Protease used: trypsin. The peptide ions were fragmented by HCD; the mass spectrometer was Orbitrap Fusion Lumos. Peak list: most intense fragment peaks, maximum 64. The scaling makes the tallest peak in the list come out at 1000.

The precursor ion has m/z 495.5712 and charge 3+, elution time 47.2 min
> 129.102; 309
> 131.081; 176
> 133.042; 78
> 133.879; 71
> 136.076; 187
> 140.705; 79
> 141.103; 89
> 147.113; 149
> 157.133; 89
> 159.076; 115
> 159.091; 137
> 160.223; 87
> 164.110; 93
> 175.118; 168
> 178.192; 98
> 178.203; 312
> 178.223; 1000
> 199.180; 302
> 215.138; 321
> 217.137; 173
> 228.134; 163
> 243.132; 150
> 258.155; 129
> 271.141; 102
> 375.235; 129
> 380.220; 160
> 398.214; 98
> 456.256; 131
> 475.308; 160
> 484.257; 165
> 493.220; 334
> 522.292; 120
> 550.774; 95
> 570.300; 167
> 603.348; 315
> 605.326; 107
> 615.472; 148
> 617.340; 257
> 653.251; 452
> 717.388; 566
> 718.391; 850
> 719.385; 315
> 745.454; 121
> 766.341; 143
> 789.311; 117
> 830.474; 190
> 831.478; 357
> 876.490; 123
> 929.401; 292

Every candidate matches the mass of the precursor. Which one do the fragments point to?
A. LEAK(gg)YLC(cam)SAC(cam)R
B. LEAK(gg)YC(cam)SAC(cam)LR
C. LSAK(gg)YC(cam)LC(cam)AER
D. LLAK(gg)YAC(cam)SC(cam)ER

A, namely LEAK(gg)YLC(cam)SAC(cam)R.

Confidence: 0.99
Assignments:
133.042,imm(C(cam))
136.076,imm(Y)
175.118,y1
215.138,a2
243.132,b2
493.220,y4
653.251,y5
719.385,b5
766.341,y6
929.401,y7
Probable co-eluting peptide: SAINEVVTR, charge 2, m/z 494.78; its peaks: b2 159.076, y3 375.235, y5 603.348, y6 717.388, y7 830.474